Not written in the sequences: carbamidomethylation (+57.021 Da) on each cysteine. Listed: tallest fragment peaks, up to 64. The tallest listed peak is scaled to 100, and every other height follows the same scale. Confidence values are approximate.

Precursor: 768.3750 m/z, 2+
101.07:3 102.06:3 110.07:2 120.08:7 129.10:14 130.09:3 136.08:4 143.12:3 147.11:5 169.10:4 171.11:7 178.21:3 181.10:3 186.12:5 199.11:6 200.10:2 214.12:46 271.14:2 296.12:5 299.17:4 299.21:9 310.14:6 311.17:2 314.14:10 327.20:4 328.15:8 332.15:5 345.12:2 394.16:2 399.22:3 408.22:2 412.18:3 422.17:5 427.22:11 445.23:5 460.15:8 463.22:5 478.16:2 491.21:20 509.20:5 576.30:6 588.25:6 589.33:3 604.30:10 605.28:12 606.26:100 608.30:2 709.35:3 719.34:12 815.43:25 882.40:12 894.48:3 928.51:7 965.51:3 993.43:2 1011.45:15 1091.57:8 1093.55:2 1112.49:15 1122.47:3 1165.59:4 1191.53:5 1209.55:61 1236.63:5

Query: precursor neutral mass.
Neutral mass: 1534.735 Da; formula: (m/z − 1.00728) × 2.

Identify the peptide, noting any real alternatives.
GGVIPTEYIPSCDK (firm)

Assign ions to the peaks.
[(147.11, "y1+"), (422.17, "y3+"), (509.20, "y4+"), (606.26, "y5+"), (719.34, "y6+"), (882.40, "y7+"), (1011.45, "y8+"), (1112.49, "y9+"), (1209.55, "y10+"), (605.28, "y10++"), (214.12, "b3+"), (327.20, "b4+"), (129.10, "y1-H2O+"), (130.09, "y1-NH3+"), (588.25, "y5-H2O+"), (993.43, "y8-H2O+"), (1191.53, "y10-H2O+"), (186.12, "a3+"), (299.21, "a4+"), (171.11, "int PT-CO"), (181.10, "int PT-H2O"), (199.11, "int PT"), (310.14, "int PTE-H2O"), (328.15, "int PTE"), (345.12, "int PSC"), (394.16, "int TEY"), (460.15, "int PSCD"), (491.21, "int PTEY"), (604.30, "int PTEYI"), (102.06, "E immonium"), (136.08, "Y immonium")]